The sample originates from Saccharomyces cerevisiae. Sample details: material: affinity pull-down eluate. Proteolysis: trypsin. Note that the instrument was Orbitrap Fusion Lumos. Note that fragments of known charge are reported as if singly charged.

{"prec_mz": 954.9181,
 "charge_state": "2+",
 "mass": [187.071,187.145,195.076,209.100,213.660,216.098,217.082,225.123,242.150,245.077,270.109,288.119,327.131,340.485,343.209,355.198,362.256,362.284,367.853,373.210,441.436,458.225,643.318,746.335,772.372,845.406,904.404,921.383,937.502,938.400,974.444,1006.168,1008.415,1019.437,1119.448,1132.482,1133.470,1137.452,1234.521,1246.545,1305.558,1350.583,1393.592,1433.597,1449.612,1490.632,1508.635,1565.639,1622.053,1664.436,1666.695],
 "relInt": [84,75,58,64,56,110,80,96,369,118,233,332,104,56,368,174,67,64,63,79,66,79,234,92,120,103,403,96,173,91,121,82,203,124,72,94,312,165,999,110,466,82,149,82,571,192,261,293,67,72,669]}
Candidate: ADTIGTNVESKEEGSQED [0.90]
Chemical formula: C75H121N21O37; Theoretical neutral mass: 1907.8232 Da; Precursor mass error: -0.8 ppm; Explained intensity: 24%; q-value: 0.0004; Protein match: ARF guanine-nucleotide exchange factor 2 (GEA2, P39993); Location: 254-271; Taxon: Saccharomyces cerevisiae; Order not fixed by the main ion series: A1-D2, N7-V8, K11-D18
Peak annotations:
mz,ion
187.071,b2
245.077,y2-H2O
270.109,b3-H2O
288.119,b3
373.210,internal-TIGT
458.225,b5
772.372,b8
921.383,y8
1008.415,y9
1119.448,y10-H2O
1137.452,y10
1350.583,y12
1433.597,y13-H2O
1490.632,y14-H2O
1508.635,y14